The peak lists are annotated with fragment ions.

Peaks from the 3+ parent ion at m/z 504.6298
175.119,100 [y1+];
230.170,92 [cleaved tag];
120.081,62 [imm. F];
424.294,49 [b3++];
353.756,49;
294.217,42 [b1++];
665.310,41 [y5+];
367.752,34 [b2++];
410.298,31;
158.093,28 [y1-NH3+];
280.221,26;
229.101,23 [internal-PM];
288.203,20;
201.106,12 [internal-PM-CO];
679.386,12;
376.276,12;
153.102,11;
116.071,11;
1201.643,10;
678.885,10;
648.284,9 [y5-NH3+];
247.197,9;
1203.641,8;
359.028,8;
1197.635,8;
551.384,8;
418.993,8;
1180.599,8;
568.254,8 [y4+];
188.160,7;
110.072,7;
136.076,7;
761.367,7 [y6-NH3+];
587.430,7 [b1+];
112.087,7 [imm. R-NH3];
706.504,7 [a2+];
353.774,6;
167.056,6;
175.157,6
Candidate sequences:
#1 [TMT6plex]-K[TMT6plex]FLPMFDR (confidence 0.99)
Calculated monoisotopic mass: 1510.8736 Da
Intensity explained: 65%
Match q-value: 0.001
Taxon: Danio rerio
Measured neutral mass: 1510.868 Da

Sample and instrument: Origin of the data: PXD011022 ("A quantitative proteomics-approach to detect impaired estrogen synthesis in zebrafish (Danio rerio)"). The sample derives from Danio rerio. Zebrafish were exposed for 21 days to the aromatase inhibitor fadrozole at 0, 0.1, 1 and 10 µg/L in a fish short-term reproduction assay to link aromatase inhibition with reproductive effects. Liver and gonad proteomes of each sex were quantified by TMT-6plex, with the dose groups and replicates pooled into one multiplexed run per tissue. The sample: material: testis; time: 21 days exposure. The digest was prepared with trypsin. The peptides were measured on Q Exactive.